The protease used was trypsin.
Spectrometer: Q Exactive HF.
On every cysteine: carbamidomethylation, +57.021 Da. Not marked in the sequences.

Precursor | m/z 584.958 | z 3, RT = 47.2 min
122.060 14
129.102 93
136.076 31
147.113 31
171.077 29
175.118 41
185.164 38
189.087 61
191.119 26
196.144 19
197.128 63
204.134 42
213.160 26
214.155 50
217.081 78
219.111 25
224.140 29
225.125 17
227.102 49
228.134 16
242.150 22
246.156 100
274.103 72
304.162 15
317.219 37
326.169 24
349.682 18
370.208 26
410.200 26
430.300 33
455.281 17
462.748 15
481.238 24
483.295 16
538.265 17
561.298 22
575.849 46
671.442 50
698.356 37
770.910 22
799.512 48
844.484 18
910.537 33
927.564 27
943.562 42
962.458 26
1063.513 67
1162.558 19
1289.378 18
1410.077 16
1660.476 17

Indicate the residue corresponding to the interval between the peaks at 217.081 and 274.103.
The separation is 57.022, consistent with glycine (G) at residue mass 57.021.

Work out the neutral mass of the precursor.
M = (m/z − 1.00728) × 3 = 1751.852 Da.

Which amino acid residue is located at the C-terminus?
That is arginine (R).

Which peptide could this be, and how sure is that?
SEGVAFVTYTHISDAR
Confidence: high, 99%

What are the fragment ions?
175.118,y1
246.156,y2
561.298,y5
698.356,y6
349.682,y6^2
962.458,y8
1063.513,y9
217.081,b2
274.103,b3
189.087,a2
228.134,internal GVA
136.076,immonium Y

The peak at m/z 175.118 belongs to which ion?
It is y1 at m/z 175.118: the last residue (R), charge 1+.

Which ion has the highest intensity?
m/z 246.156 is labelled y2, which refers to the last 2 residues (AR), charge 1+.

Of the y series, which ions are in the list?
y1, y2, y5, y6, y8 and y9.

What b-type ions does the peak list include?
b2 and b3.